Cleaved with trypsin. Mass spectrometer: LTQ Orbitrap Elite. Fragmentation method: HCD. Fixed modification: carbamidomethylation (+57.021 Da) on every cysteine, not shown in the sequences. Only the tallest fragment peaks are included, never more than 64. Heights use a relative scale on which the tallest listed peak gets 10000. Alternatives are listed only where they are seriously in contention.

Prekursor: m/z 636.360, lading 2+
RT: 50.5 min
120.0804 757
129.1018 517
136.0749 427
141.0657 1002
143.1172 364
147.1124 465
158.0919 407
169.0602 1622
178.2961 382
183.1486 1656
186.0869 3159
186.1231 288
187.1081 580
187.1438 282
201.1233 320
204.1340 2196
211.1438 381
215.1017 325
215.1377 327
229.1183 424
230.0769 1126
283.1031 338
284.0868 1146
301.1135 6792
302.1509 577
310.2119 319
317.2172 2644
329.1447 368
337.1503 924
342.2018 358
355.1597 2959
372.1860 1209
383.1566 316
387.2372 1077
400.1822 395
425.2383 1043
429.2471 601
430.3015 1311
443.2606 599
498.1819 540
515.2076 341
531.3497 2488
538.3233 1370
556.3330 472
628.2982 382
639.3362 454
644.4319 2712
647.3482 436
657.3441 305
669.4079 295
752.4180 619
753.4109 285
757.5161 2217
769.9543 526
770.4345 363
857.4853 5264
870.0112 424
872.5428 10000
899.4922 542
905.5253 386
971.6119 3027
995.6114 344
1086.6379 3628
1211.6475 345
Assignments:
147.1124,y1 +K
531.3497,y5
644.4319,y6 +L
757.5161,y7 +L
872.5428,y8 +D
971.6119,y9 +V
1086.6379,y10 +D
186.0869,b2 +AN
301.1135,b3 +D
400.1822,b4 +V
515.2076,b5 +D
628.2982,b6 +L
129.1018,y1-H2O
201.1233,y2-NH3
169.0602,b2-NH3
283.1031,b3-H2O
284.0868,b3-NH3
383.1566,b4-NH3
498.1819,b5-NH3
158.0919,a2
372.1860,a4
187.1081,internal DV-CO
215.1017,internal DV
229.1183,internal DL
230.0769,internal ND
329.1447,internal NDV
342.2018,internal DLL
Hits:
1. ANDVDLLSILAK | confident
PTMs: none
Calculated mass: 1270.7133 Da
Matched intensity: 58%
Bonds covered: 7 of 11
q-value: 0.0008
Neutral mass: 1270.705 Da